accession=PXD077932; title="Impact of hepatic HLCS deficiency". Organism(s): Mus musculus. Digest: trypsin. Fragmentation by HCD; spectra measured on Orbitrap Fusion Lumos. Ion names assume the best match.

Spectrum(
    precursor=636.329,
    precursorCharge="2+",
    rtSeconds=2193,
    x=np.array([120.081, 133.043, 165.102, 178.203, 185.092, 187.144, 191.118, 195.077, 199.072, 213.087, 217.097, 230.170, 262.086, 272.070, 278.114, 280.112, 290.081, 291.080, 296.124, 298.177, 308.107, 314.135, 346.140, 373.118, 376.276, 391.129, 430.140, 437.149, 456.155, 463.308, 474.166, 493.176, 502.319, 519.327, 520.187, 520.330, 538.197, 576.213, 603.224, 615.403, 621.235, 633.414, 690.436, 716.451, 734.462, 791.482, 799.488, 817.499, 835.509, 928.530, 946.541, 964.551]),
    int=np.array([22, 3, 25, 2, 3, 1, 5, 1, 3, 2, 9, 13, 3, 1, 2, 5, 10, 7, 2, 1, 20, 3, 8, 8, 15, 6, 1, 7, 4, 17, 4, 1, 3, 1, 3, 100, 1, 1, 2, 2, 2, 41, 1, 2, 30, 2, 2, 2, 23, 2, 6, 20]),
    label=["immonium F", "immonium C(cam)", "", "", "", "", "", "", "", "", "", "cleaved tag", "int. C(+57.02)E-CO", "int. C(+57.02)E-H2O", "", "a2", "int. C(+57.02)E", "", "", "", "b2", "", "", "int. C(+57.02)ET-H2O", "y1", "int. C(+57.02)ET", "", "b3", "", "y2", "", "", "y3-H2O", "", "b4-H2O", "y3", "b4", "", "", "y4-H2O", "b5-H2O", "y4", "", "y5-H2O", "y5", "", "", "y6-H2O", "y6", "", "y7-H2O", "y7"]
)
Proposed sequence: FC(+57.02)ETTIGSK(+229.16), 99%
Mods: carbamidomethylation on C2 and a TMT 6/10/11-plex tag on K9
Formula: C52[13C]4H91N12[15N]O18S
Monoisotopic mass: 1270.6430 Da
Explained intensity: 80%
Taxon: Mus musculus
Observed mass: 1270.643 Da
Order taken from the database: F1-C2